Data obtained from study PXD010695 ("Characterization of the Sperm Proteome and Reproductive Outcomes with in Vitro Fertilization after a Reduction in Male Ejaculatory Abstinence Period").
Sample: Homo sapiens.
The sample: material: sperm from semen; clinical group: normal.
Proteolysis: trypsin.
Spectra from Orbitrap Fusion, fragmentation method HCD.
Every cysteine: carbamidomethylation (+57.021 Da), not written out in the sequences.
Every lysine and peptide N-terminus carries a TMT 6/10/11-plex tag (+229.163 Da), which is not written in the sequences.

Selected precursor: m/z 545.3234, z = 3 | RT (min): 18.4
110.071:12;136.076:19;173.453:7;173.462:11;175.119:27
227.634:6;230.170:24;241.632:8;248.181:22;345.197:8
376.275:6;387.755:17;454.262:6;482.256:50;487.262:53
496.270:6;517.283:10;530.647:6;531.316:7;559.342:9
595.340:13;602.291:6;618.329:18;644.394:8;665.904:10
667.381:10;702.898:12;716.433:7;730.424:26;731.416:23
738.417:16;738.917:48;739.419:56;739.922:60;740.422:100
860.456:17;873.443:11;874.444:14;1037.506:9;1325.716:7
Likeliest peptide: ASETLELKER
Assignment confidence: firm
Calculated mass: 1632.9452 Da
Mass error: +1.9 ppm
Matched intensity: 25%
Bonds covered: 7 of 9
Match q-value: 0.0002
Protein: Tektin-like protein 1 (TEKTL1, Q8IYK2)
Location: 340-349
Taxon: Homo sapiens
Observed mass: 1632.948 Da
Stretches of unproven order: S2-E3, L7-K8
Peak identities:
110.071:12 ?;136.076:19 ?;173.453:7 ?;173.462:11 ?;175.119:27 y1
227.634:6 ?;230.170:24 whole tag;241.632:8 ?;248.181:22 ?;345.197:8 ?
376.275:6 ?;387.755:17 y4++;454.262:6 ?;482.256:50 ?;487.262:53 ?
496.270:6 ?;517.283:10 b3;530.647:6 ?;531.316:7 ?;559.342:9 y7++
595.340:13 ?;602.291:6 ?;618.329:18 b4;644.394:8 y3-NH3;665.904:10 b8++
667.381:10 y9++;702.898:12 ?;716.433:7 ?;730.424:26 b9++;731.416:23 b5
738.417:16 ?;738.917:48 ?;739.419:56 ?;739.922:60 ?;740.422:100 ?
860.456:17 b6;873.443:11 ?;874.444:14 ?;1037.506:9 ?;1325.716:7 ?
Further peaks fit a co-eluting peptide: DHLYGTLDPNTR [z=3] - b2 482.26, y4 487.26, b3 595.34, y5 602.29, y8 873.44